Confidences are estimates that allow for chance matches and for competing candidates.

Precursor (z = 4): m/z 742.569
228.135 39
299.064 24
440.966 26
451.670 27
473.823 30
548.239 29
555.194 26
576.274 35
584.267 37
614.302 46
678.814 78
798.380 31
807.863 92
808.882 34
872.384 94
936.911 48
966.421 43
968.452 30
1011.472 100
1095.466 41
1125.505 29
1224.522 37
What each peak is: 576.274 -> y6; 614.302 -> y11 2+; 678.814 -> y12 2+; 807.863 -> y14 2+; 872.384 -> y15 2+; 936.911 -> y16 2+; 966.421 -> b8; 1095.466 -> b9; 548.239 -> b9 2+; 1224.522 -> b10
Top hit: DLIHDQDEEEEEEEGQRFYAGGSER
ID confidence: probable
Molecular formula: C122H179N35O52 | Explained intensity: 56% | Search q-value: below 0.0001 | Taxon: Mus musculus | Measured neutral mass: 2966.247 Da

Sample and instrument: This one is from Mus musculus. Protease for the digest: trypsin. Peptides were fragmented with HCD and the spectra were recorded on Orbitrap Exploris 480.